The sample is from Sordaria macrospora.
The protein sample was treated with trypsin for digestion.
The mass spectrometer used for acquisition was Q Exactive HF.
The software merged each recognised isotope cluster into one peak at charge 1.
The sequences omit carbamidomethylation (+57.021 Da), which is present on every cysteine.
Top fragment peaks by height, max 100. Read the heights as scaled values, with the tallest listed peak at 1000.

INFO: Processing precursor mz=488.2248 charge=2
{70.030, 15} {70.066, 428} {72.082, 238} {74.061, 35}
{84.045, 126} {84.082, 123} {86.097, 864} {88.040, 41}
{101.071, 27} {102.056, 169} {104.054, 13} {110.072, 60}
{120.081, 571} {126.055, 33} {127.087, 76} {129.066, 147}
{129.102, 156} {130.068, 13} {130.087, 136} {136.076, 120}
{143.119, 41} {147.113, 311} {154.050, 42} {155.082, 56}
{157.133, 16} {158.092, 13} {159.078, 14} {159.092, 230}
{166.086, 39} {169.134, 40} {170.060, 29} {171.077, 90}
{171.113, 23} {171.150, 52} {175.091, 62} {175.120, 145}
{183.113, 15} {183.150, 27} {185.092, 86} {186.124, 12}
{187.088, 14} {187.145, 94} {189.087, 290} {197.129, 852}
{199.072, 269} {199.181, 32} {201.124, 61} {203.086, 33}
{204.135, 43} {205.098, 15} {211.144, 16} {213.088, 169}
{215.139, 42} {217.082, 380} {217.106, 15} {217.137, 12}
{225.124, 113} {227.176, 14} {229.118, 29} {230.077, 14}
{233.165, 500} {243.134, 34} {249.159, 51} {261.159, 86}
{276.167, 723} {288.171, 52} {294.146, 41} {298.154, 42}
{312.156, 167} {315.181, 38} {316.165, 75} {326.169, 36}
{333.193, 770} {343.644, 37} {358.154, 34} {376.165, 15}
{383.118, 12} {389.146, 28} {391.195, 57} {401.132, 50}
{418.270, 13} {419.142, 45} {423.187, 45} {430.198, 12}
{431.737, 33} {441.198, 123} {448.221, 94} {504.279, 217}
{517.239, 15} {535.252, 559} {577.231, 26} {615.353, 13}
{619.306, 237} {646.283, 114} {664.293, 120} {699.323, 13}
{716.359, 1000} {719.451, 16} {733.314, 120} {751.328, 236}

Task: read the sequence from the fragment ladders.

Precursor (2+) at m/z 488.2248: neutral mass 974.435 Da.

The y series goes from the C-terminus, and its starting value is water plus a proton (19.018):
y1 147.113: +128.095 = K
y2 333.193: +186.080 = W
y3 448.221: +115.028 = D
y4 535.252: +87.031 = S
y5 664.293: +129.041 = E
y6 751.328: +87.035 = S
From the final y ion to the full peptide (MH+): 224.11 = a gap, left open

b ladder, starting at 1.007 for a proton, read from the N-terminus:
b? 225.124: +224.117 = a gap, left open
b? 312.156: +87.032 = S
b? 441.198: +129.042 = E

Combined: {224.117}SESDWK. These steps give only the mass of each gap.

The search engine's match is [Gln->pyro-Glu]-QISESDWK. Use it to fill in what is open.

Gap 224.117 -> [Gln->pyro-Glu]-QI (224.116)
The whole peptide comes to 974.435 Da, against 974.435 measured.

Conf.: almost certain
Ion assignments: 84.045 (a1) | 84.082 (immonium K-NH3) | 86.097 (immonium L/I) | 88.040 (immonium D) | 101.071 (immonium Q) | 102.056 (immonium E) | 129.102 (y1-H2O) | 130.087 (y1-NH3) | 147.113 (y1) | 159.092 (immonium W) | 197.129 (a2) | 225.124 (b2) | 294.146 (b3-H2O) | 312.156 (b3) | 315.181 (y2-H2O) | 316.165 (y2-NH3) | 333.193 (y2) | 376.165 (y6 2+) | 389.146 (internal SDW) | 419.142 (internal SESD) | 423.187 (b4-H2O) | 441.198 (b4) | 448.221 (y3) | 517.239 (y4-H2O) | 535.252 (y4) | 646.283 (y5-H2O) | 664.293 (y5) | 733.314 (y6-H2O) | 751.328 (y6)